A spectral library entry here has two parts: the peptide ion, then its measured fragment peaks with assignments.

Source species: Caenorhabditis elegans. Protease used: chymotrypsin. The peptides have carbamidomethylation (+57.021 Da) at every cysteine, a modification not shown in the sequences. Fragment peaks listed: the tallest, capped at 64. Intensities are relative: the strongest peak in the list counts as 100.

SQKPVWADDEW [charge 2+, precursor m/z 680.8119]
m/z=129.102 | relInt=21
m/z=130.065 | relInt=6
m/z=132.081 | relInt=4
m/z=146.060 | relInt=7
m/z=159.092 | relInt=35 | label=imm(W)
m/z=169.134 | relInt=8
m/z=181.061 | relInt=6
m/z=185.056 | relInt=2
m/z=187.071 | relInt=3
m/z=188.071 | relInt=100
m/z=197.129 | relInt=12
m/z=199.071 | relInt=4 | label=b2-17
m/z=203.067 | relInt=2
m/z=205.097 | relInt=36 | label=y1
m/z=216.098 | relInt=21 | label=b2
m/z=229.155 | relInt=4
m/z=231.061 | relInt=7
m/z=239.150 | relInt=2
m/z=240.134 | relInt=6
m/z=245.077 | relInt=10
m/z=258.124 | relInt=4
m/z=270.124 | relInt=8
m/z=298.119 | relInt=3
m/z=302.099 | relInt=7 | label=internal ADD
m/z=307.213 | relInt=2
m/z=316.130 | relInt=20 | label=y2-18
m/z=325.224 | relInt=9 | label=internal KPV
m/z=326.183 | relInt=2 | label=b3-18
m/z=334.141 | relInt=2 | label=y2
m/z=344.193 | relInt=4 | label=b3
m/z=356.124 | relInt=4
m/z=360.105 | relInt=7 | label=internal DDE
m/z=373.151 | relInt=5 | label=internal WAD
m/z=383.208 | relInt=16 | label=internal PVW
m/z=403.147 | relInt=2
m/z=431.143 | relInt=5 | label=internal ADDE
m/z=441.248 | relInt=4 | label=b4
m/z=454.246 | relInt=13 | label=internal PVWA
m/z=466.283 | relInt=2
m/z=471.151 | relInt=3
m/z=488.179 | relInt=8 | label=internal WADD
m/z=511.304 | relInt=7 | label=internal KPVW
m/z=530.273 | relInt=2
m/z=540.315 | relInt=9 | label=b5
m/z=569.273 | relInt=9 | label=internal PVWAD
m/z=582.342 | relInt=4
m/z=589.226 | relInt=2
m/z=599.212 | relInt=2
m/z=617.222 | relInt=5 | label=y5-18
m/z=684.300 | relInt=13 | label=internal PVWADD
m/z=697.367 | relInt=6
m/z=698.398 | relInt=2 | label=a6
m/z=726.396 | relInt=8 | label=b6
m/z=774.329 | relInt=3
m/z=785.347 | relInt=2
m/z=797.432 | relInt=6 | label=b7
m/z=812.395 | relInt=10
m/z=813.344 | relInt=6
m/z=912.457 | relInt=3 | label=b8
m/z=941.438 | relInt=7
m/z=1027.486 | relInt=8 | label=b9
m/z=1127.525 | relInt=2 | label=y9-18
m/z=1145.528 | relInt=6 | label=y9
m/z=1156.528 | relInt=6 | label=b10
Confidence: confident, 99%

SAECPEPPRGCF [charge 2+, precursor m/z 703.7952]
m/z=129.066 | relInt=5
m/z=129.102 | relInt=14
m/z=131.082 | relInt=11 | label=a2
m/z=133.043 | relInt=12 | label=imm(C(cam))
m/z=133.061 | relInt=3
m/z=136.076 | relInt=9
m/z=147.076 | relInt=6
m/z=147.897 | relInt=4
m/z=147.907 | relInt=3
m/z=147.927 | relInt=4
m/z=147.937 | relInt=2
m/z=147.951 | relInt=4
m/z=159.076 | relInt=24 | label=b2
m/z=173.092 | relInt=3 | label=internal AE-28
m/z=185.092 | relInt=3
m/z=186.123 | relInt=2
m/z=199.071 | relInt=4
m/z=199.108 | relInt=6 | label=internal PE-28
m/z=201.087 | relInt=4 | label=internal AE
m/z=213.160 | relInt=3
m/z=216.099 | relInt=3
m/z=226.119 | relInt=2
m/z=227.103 | relInt=12 | label=internal PE
m/z=229.070 | relInt=2
m/z=229.155 | relInt=3
m/z=240.135 | relInt=3
m/z=242.150 | relInt=4
m/z=243.109 | relInt=2
m/z=245.077 | relInt=2
m/z=250.119 | relInt=6
m/z=258.091 | relInt=3 | label=internal CP
m/z=262.086 | relInt=3 | label=internal EC-28
m/z=270.109 | relInt=3 | label=b3-18
m/z=270.181 | relInt=3
m/z=272.070 | relInt=3 | label=internal EC-18
m/z=288.119 | relInt=17 | label=b3
m/z=290.081 | relInt=9 | label=internal EC
m/z=297.156 | relInt=3
m/z=305.146 | relInt=10
m/z=309.193 | relInt=3
m/z=315.166 | relInt=2
m/z=351.216 | relInt=3 | label=internal PPR
m/z=367.177 | relInt=8 | label=y6^2
m/z=375.189 | relInt=2
m/z=387.134 | relInt=7 | label=internal ECP
m/z=389.113 | relInt=2
m/z=394.173 | relInt=3
m/z=448.150 | relInt=3 | label=b4
m/z=480.225 | relInt=7 | label=y8^2
m/z=539.240 | relInt=4 | label=y4
m/z=586.277 | relInt=5
m/z=636.294 | relInt=10 | label=y5
m/z=659.325 | relInt=3
m/z=716.321 | relInt=12 | label=y6-17
m/z=733.346 | relInt=100 | label=y6
m/z=812.370 | relInt=5
m/z=844.377 | relInt=3 | label=y7-18
m/z=862.389 | relInt=6 | label=y7
m/z=923.416 | relInt=3
m/z=959.441 | relInt=99 | label=y8
m/z=1101.466 | relInt=3 | label=y9-18
m/z=1102.450 | relInt=3 | label=y9-17
m/z=1119.472 | relInt=12 | label=y9
m/z=1295.030 | relInt=3
Confidence: confident, 99%

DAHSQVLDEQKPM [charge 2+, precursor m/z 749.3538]
m/z=129.102 | relInt=38
m/z=209.104 | relInt=3 | label=internal AH
m/z=216.098 | relInt=6 | label=internal SQ
m/z=225.098 | relInt=6 | label=internal HS
m/z=226.155 | relInt=3 | label=internal KP
m/z=229.119 | relInt=4 | label=internal LD
m/z=239.150 | relInt=12
m/z=240.098 | relInt=3 | label=internal EQ-18
m/z=245.077 | relInt=8 | label=internal DE
m/z=247.111 | relInt=100 | label=y2
m/z=257.161 | relInt=3 | label=internal QK
m/z=258.109 | relInt=4 | label=internal EQ
m/z=296.136 | relInt=3 | label=a3
m/z=306.120 | relInt=11 | label=b3-18
m/z=315.167 | relInt=6 | label=internal SQV
m/z=324.131 | relInt=36 | label=b3
m/z=335.147 | relInt=2 | label=internal HSQ-18
m/z=351.167 | relInt=4
m/z=353.157 | relInt=4 | label=internal HSQ
m/z=358.161 | relInt=3 | label=internal LDE
m/z=369.178 | relInt=3
m/z=373.136 | relInt=6 | label=internal DEQ
m/z=375.207 | relInt=8 | label=y3
m/z=383.168 | relInt=4 | label=a4
m/z=393.152 | relInt=6 | label=b4-18
m/z=410.179 | relInt=3
m/z=411.163 | relInt=16 | label=b4
m/z=428.190 | relInt=8
m/z=428.251 | relInt=2 | label=internal SQVL
m/z=452.226 | relInt=5 | label=internal HSQV
m/z=486.221 | relInt=5 | label=internal LDEQ
m/z=511.227 | relInt=4 | label=a5
m/z=521.211 | relInt=20 | label=b5-18
m/z=539.222 | relInt=36 | label=b5
m/z=543.278 | relInt=2
m/z=565.310 | relInt=3
m/z=585.290 | relInt=3
m/z=592.285 | relInt=3
m/z=601.330 | relInt=2
m/z=610.295 | relInt=11 | label=a6
m/z=614.311 | relInt=2
m/z=620.280 | relInt=7 | label=b6-18
m/z=638.291 | relInt=44 | label=b6
m/z=662.328 | relInt=2
m/z=680.338 | relInt=6
m/z=711.415 | relInt=3
m/z=723.380 | relInt=3 | label=a7
m/z=729.426 | relInt=19
m/z=733.364 | relInt=4 | label=b7-18
m/z=751.375 | relInt=17 | label=b7
m/z=809.380 | relInt=3
m/z=848.392 | relInt=4 | label=b8-18
m/z=860.420 | relInt=2 | label=y7
m/z=866.401 | relInt=21 | label=b8
m/z=937.439 | relInt=4
m/z=967.450 | relInt=3 | label=a9
m/z=977.433 | relInt=4 | label=b9-18
m/z=995.445 | relInt=16 | label=b9
m/z=1012.472 | relInt=6
m/z=1065.533 | relInt=2
m/z=1105.493 | relInt=3 | label=b10-18
m/z=1123.502 | relInt=8 | label=b10
m/z=1174.578 | relInt=3 | label=y10
m/z=1251.597 | relInt=3 | label=b11
Confidence: confident, 99%